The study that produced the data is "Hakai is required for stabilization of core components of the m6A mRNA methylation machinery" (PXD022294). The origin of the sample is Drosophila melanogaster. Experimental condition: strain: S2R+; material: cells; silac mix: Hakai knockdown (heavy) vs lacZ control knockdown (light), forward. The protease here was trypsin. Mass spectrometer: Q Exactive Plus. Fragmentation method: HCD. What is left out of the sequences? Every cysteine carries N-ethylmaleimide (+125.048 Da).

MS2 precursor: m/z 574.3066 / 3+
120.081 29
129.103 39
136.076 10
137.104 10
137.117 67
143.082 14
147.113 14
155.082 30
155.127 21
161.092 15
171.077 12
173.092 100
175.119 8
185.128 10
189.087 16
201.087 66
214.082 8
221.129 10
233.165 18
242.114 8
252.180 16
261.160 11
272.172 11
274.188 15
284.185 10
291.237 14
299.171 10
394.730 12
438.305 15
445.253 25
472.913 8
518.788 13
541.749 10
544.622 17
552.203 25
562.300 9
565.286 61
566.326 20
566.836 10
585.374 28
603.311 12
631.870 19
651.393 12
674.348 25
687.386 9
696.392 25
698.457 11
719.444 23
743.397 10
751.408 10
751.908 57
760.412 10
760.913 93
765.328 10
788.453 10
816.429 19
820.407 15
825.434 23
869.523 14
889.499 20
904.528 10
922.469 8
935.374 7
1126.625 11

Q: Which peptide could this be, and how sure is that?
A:
- AEEEK[+8.0142]EQGNLFFK[+8.0142]K[+8.0142] (confidence 99%)

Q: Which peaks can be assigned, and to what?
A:
mz,ion
173.09,a2
760.91,y12++
137.12,y1-H2O
201.09,b2
751.91,y12-H2O++
120.08,imm F
585.37,y4
696.39,y11++
825.43,y13++
155.13,y1
631.87,y10++
816.43,y13-H2O++
233.17,internal LF-CO
438.31,y3
291.24,y2
869.52,y7
1126.63,y9
698.46,y5
261.16,internal LF
284.19,internal FK[+8.0142]
687.39,y11-H2O++

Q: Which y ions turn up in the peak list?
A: y1, y2, y3, y4, y5, y7, y9, y10, y11, y12 and y13.

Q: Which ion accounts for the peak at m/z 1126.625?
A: Identity of m/z 1126.625: y9 - the last 9 residues (EQGNLFFKK), charge 1+.

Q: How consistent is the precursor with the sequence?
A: theoretical_mz=574.3037; error=+5.0 ppm.